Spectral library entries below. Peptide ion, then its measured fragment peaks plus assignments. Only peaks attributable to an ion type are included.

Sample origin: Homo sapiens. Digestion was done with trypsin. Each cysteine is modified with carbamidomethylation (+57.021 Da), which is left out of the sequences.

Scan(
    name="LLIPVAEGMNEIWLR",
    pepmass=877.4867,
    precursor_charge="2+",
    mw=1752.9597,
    mz=[175.120,199.181,227.175,268.166,288.204,340.258,357.175,397.209,454.227,474.286,587.367,830.454,1018.513,1130.520,1147.557,1414.718],
    y=[17,48,100,28,5,6,9,15,5,14,6,19,80,8,58,54],
    label=["y1","a2","b2","int. PVA","y2","b3","int. NEI","int. PVAE","int. PVAEG","y3","y4","y6","y8","y9-NH3","y9","y12"]
)
Assignment confidence: 0.99

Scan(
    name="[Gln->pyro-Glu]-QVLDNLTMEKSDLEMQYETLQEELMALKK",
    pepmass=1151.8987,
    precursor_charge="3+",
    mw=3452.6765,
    mz=[147.114,260.109,275.210,324.193,343.162,388.296,439.226,459.328,553.264,590.378,666.351,703.460,735.856,749.379,767.396,798.409,832.505,862.472,961.537,1011.464,1072.579,1089.609,1146.243,1202.693,1242.611,1278.633,1303.729,1357.632,1432.784,1470.725,1595.842,1599.761,1723.924],
    y=[21,13,28,11,28,14,15,27,49,14,97,10,15,44,54,10,22,10,51,19,21,100,10,33,17,13,96,22,44,39,84,52,10],
    label=["y1","int. MQ","y2","b3","int. LDN","y3","b4","y4","b5","y5","b6","y6","b13²⁺","b7-H2O","b7","y13²⁺","y7","y14²⁺","y8","b17²⁺","y9-NH3","y9","p-NH3³⁺","y10","b11","y21²⁺","y11","b12","y12","b13","y13","b14","y14"]
)
Assignment confidence: 0.99

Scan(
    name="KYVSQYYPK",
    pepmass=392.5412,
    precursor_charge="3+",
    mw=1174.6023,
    mz=[129.102,130.086,136.076,147.113,216.098,226.154,230.631,244.166,292.166,373.223,407.229,460.257,478.266,570.293,681.324],
    y=[49,11,100,28,4,11,5,59,6,6,12,8,5,10,12],
    label=["y1-H2O","y1-NH3","Imm-Y","y1","int. SQ","y2-H2O","b4-H2O²⁺","y2","b2","b3-H2O","y3","b4-H2O","b4","y4","y5-NH3"]
)
Assignment confidence: 0.99